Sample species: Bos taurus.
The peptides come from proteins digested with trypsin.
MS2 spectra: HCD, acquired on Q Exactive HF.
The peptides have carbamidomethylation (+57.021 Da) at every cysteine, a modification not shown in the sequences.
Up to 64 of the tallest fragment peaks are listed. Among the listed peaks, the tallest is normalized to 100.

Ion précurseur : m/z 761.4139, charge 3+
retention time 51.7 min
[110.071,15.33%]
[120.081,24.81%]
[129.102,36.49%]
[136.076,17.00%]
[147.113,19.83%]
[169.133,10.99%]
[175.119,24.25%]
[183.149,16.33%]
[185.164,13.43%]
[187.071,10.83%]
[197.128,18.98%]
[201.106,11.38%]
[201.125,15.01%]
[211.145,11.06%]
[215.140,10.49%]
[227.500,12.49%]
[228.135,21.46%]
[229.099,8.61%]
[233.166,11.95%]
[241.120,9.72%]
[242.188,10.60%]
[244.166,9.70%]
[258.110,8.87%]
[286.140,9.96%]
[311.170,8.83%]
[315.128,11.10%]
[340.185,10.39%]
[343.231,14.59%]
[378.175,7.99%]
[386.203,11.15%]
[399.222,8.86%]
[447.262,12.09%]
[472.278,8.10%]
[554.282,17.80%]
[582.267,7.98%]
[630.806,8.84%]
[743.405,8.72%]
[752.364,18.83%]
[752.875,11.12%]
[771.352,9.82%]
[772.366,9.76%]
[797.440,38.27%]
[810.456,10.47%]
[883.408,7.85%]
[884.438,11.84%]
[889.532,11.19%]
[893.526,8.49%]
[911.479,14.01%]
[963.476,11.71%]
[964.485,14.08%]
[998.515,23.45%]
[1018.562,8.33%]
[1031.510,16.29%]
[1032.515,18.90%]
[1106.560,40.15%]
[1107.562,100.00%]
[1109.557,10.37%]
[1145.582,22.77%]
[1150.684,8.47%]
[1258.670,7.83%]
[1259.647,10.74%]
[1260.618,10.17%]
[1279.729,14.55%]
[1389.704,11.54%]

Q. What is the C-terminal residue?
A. Lysine, i.e. K.

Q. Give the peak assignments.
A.
| m/z | ion |
|---|---|
| 147.113 | y1 |
| 343.231 | y3 |
| 472.278 | y4 |
| 797.440 | y7 |
| 399.222 | y7²⁺ |
| 911.479 | y8 |
| 998.515 | y9 |
| 1145.582 | y10 |
| 1258.670 | y11 |
| 1389.704 | y12 |
| 228.135 | b2 |
| 893.526 | b8 |
| 447.262 | b8²⁺ |
| 743.405 | b13²⁺ |
| 129.102 | y1-H2O |
| 311.170 | internal PVN |
| 120.081 | F immonium |

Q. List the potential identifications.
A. VQKPVNVQMLFSNPLDEPVK
Probability: 0.99
Other contenders: -